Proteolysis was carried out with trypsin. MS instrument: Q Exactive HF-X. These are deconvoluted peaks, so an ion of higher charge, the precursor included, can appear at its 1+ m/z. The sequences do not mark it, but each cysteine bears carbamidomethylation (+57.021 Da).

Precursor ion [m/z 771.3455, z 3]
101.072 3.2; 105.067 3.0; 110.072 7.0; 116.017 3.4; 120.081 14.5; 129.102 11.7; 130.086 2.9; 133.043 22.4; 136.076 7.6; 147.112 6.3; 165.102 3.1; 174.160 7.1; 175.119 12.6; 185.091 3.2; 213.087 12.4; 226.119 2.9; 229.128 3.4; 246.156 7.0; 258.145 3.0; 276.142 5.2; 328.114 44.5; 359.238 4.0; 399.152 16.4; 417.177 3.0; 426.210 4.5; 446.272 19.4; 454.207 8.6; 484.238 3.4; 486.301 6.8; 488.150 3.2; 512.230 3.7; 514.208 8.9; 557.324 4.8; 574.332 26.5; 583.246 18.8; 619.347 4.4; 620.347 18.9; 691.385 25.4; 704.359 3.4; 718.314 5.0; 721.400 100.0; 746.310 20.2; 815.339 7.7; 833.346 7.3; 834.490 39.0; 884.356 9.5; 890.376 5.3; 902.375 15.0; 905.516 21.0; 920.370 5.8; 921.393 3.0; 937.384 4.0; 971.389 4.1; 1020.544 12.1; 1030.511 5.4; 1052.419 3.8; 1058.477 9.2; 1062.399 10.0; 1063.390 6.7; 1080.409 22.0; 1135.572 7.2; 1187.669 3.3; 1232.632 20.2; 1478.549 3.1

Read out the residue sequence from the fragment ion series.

In neutral form, the 3+ precursor at m/z 771.3455 has a mass of 2311.015 Da.

Take water plus a proton (19.018) as the start and read the y series from the C-terminus:
y1 175.119: +156.101 = R
y2 246.156: +71.037 = A
y3 359.238: +113.082 = L/I
y4 446.272: +87.034 = S
y5 574.332: +128.060 = Q
y6 721.400: +147.068 = F
y7 834.490: +113.090 = L/I
y8 905.516: +71.026 = A
y9 1020.544: +115.028 = D
y10 1135.572: +115.028 = D
y11 1232.632: +97.060 = P
From the last y ion to the whole peptide (MH+): 1079.39 = an unread stretch

b series | from N-terminus | start H+ (1.007):
b(n) 454.207: +453.200 = an unread stretch
b(n) 583.246: +129.039 = E
b(n) 746.310: +163.064 = Y
b(n) 833.346: +87.036 = S
b(n) 920.370: +87.024 = S
b(n) 1080.409: +160.039 = C(+57.02)
b(n) 1478.549: +398.140 = an unread stretch

These steps get as far as [453.200]EYSSCPDDALFQSLAR, leaving the gaps open. L = Leu or Ile.

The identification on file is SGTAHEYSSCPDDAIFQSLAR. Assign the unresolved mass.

Gap 453.200 -> SGTAH (453.197)
Whole peptide: calculated 2311.018 Da, measured 2311.015.

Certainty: 99%
Assigned peaks: 175.119 [y1 +R], 246.156 [y2 +A], 359.238 [y3 +L], 446.272 [y4 +S], 574.332 [y5 +Q], 721.400 [y6 +F], 834.490 [y7 +I], 905.516 [y8 +A], 1020.544 [y9 +D], 1135.572 [y10 +D], 1232.632 [y11 +P], 454.207 [b5], 583.246 [b6 +E], 746.310 [b7 +Y], 833.346 [b8 +S], 417.177 [b8^2], 920.370 [b9 +S], 1080.409 [b10 +C], 1478.549 [b14], 229.128 [y2-NH3], 704.359 [y6-NH3], 921.393 [y16-NH3^2], 815.339 [b8-H2O], 902.375 [b9-H2O], 1062.399 [b10-H2O], 426.210 [a5], 718.314 [a7], 1052.419 [a10], 185.091 [int. PD-CO], 213.087 [int. PD], 328.114 [int. PDD], 399.152 [int. PDDA], 101.072 [imm(Q)], 110.072 [imm(H)], 120.081 [imm(F)], 133.043 [imm(C(cam))], 136.076 [imm(Y)]